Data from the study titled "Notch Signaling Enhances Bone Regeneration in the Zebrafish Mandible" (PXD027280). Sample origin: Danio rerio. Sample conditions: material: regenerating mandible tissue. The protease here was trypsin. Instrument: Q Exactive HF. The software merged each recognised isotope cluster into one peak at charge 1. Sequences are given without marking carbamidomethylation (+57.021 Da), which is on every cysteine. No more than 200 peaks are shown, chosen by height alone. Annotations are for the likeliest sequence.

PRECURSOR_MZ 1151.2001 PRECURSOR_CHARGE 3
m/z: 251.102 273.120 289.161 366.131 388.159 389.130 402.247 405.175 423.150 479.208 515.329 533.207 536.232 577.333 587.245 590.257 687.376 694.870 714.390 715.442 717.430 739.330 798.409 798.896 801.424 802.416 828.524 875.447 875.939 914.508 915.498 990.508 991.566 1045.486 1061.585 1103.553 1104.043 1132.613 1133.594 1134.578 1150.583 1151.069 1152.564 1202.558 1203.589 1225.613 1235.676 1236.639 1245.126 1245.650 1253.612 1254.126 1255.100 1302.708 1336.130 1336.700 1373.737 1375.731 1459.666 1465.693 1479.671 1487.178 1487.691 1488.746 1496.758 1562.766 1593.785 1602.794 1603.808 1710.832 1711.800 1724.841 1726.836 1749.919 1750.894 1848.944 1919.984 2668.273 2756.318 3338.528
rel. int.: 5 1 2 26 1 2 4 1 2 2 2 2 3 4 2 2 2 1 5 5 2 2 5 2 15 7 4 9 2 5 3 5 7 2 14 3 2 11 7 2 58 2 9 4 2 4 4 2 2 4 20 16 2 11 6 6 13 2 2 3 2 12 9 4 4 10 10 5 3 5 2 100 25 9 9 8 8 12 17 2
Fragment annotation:
b2 251.102
b3 366.131
b4 479.208
b5 536.232
y5 577.333
y13(2+) 687.376
y6 714.390
y7 801.424
y16(2+) 875.447
y8 914.508
y9 1061.585
y21(2+) 1103.553
y10 1132.613
y25-17(2+) 1245.126
y25(2+) 1253.612
y12 1302.708
y13 1373.737
y29(2+) 1487.178
y29(2+) M+1 1487.691
y14 1488.746
y15 1602.794
y15 M+1 1603.808
y16 1749.919
y17 1848.944
y18 1919.984
y27 2756.318
Best candidate: SYDLGCSYGGGENTAAVFNDAGLAFISHSTTIR
Assignment confidence: very high, 99%
Modified residues: only the fixed ones | Calculated mass: 3450.5786 Da | Precursor error: -0.1 ppm | Explained intensity: 37% | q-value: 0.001 | Protein match: Complement C4-B (c4b, A0AB13A3K7) | Protein positions: 610-642 | Organism: Danio rerio | Neutral mass: 3450.578 Da | Stretches of unproven order: S1-Y2, S7-Y8, G9-E12, N13-A15, G22-L23, S29-R33